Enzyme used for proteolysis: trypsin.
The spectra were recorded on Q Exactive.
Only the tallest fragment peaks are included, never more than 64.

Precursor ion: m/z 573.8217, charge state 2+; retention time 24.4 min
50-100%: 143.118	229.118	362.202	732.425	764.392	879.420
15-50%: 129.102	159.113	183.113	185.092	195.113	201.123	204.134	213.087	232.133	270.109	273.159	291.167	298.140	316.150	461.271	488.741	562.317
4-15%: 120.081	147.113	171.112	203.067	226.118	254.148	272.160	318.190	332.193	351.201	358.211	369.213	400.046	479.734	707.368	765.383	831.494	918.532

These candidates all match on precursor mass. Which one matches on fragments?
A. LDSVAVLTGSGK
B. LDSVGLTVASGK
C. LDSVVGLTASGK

B (LDSVGLTVASGK). b and y ion matches: 9 for A, 11 for B and 9 for C.

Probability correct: 0.99
Fragment annotation: 147.113 = y1, 204.134 = y2, 291.167 = y3, 362.202 = y4, 461.271 = y5, 562.317 = y6, 732.425 = y8, 831.494 = y9, 918.532 = y10, 229.118 = b2, 316.150 = b3, 129.102 = y1-H2O, 273.159 = y3-H2O, 298.140 = b3-H2O, 201.123 = a2, 143.118 = internal GL-CO, 171.112 = internal GL, 203.067 = internal DS, 254.148 = internal GLT-H2O, 272.160 = internal GLT